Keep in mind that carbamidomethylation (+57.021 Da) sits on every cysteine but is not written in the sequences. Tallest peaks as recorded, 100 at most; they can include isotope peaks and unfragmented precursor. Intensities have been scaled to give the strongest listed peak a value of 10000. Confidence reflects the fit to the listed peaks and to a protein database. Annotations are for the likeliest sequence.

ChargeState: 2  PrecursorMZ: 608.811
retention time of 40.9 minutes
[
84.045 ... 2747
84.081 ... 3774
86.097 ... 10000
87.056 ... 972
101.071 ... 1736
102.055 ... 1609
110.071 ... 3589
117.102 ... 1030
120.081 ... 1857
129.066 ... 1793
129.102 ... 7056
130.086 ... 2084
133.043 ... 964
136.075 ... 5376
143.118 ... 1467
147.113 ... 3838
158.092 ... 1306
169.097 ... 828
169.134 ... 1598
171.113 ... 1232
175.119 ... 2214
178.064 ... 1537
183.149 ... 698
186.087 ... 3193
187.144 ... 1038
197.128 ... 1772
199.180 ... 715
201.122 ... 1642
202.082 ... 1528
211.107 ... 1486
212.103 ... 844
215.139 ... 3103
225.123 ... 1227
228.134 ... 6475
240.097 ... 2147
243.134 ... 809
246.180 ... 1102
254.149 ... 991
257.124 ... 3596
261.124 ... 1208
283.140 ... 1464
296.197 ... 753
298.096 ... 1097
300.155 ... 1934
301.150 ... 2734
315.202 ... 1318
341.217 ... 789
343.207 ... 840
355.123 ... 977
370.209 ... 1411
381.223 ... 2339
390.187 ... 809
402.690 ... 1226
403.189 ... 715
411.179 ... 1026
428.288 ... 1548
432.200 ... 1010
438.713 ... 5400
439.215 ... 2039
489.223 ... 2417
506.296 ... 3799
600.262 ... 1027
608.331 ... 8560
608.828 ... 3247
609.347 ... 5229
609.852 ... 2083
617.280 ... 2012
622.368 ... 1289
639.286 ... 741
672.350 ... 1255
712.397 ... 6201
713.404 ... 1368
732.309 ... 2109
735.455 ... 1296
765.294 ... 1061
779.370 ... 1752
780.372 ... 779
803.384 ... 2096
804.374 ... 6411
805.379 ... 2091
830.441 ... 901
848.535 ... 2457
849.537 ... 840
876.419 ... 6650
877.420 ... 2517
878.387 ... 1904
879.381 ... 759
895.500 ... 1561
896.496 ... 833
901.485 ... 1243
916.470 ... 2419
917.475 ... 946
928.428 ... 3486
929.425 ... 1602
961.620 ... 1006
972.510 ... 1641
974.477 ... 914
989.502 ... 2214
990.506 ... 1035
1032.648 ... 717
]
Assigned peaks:
86.097 → imm(L/I)
129.102 → y1-H2O
147.113 → y1
84.081 → imm(K-NH3)
110.071 → imm(H)
301.150 → b3
916.470 → y8
381.223 → y3
803.384 → y7
130.086 → y1-NH3
120.081 → imm(F)
202.082 → b2
283.140 → b3-H2O
672.350 → y6
87.056 → a1
917.475 → y8 iso1
First choice: NSVIMSGFPHK
Confidence: firm, 99%
Matched intensity: 22%; Cleavages seen: 6 of 10; Precursor neutral mass: 1215.607 Da; Residues whose order the peaks leave open: N1-S2, S6-F8, P9-H10

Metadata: The biological source of the sample is Nasonia vitripennis. Proteolysis was carried out with trypsin. Instrument used: Q Exactive HF.